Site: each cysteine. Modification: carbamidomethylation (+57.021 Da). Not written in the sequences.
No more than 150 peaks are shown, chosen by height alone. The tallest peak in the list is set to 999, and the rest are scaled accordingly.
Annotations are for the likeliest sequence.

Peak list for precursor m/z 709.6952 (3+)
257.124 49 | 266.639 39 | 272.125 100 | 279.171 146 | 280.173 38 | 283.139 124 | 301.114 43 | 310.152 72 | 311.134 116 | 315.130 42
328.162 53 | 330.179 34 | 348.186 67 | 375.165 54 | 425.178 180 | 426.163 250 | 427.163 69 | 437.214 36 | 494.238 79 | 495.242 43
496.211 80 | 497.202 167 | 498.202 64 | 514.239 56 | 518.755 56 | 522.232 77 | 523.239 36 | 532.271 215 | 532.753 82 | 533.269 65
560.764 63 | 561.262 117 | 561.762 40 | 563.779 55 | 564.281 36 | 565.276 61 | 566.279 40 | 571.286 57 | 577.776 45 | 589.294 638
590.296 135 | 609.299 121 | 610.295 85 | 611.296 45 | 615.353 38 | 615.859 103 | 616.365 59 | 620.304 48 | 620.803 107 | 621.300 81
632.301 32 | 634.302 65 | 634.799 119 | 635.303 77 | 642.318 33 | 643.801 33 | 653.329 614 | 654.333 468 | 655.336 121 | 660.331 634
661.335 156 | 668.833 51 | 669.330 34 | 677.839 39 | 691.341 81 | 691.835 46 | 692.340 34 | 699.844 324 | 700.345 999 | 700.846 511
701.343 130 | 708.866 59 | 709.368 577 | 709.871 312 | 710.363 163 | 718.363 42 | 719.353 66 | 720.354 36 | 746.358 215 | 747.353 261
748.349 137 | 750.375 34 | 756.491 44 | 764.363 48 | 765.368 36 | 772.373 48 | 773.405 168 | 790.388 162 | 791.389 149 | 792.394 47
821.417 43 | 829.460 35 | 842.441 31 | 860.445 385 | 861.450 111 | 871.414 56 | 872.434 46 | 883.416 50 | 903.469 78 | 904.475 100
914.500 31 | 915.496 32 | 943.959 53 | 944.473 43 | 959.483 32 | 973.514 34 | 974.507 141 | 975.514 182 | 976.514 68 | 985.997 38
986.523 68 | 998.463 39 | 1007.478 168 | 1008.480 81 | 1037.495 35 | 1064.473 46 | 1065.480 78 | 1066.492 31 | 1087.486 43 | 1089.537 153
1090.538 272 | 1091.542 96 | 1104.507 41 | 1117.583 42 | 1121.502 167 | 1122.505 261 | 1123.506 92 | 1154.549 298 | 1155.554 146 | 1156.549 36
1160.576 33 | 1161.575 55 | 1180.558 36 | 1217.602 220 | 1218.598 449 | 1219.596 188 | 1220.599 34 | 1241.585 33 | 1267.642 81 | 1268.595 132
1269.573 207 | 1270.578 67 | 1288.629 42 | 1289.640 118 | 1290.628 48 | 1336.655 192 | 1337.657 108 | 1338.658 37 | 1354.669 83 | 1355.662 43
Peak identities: 348.186 is y4; 532.271 is y6 +PS; 266.639 is y6²⁺; 589.294 is y7 +G; 660.331 is y8 +A; 773.405 is y9 +I; 860.445 is y10 +S; 973.514 is y11 +I; 985.997 is y20²⁺; 272.125 is b3 +GVD; 750.375 is b7; 821.417 is b8 +A; 1007.478 is b10 +GE; 1154.549 is b11 +F; 577.776 is b11²⁺; 1267.642 is b12 +I; 1354.669 is b13 +S; 677.839 is b13²⁺; 330.179 is y4-H2O; 571.286 is y7-H2O; 642.318 is y8-H2O; 842.441 is y10-H2O; 1288.629 is y14-H2O; 1289.640 is y14-NH3; 1336.655 is b13-H2O; 668.833 is b13-H2O²⁺; 437.214 is internal EVHA; 533.269 is y6 isotope; 590.296 is y7 isotope; 661.335 is y8 isotope; 669.330 is b13-H2O²⁺ isotope; 861.450 is y10 isotope; 1008.480 is b10 isotope; 1155.554 is b11 isotope; 1156.549 is b11 2nd isotope; 1337.657 is b13-H2O isotope; 1338.658 is b13-H2O 2nd isotope; 1355.662 is b13 isotope
Sequences that fit:
1. GVDLEVHAGEFISIAGPSGSGK, probability 99%
Modified residues: none | Chemical formula: C93H147N25O32 | Calculated monoisotopic mass: 2126.0644 Da | Intensity explained: 26% | Bond coverage: 12 of 21 | Taxon: Myxococcus xanthus

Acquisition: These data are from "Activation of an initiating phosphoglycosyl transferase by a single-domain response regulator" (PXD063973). The specimen is from Myxococcus xanthus DK 1622. Conditions of this sample: strain: DK1622 background; material: cells. Digestion enzyme: trypsin. For these measurements the instrument was Orbitrap Exploris 480 and fragmentation was done by HCD.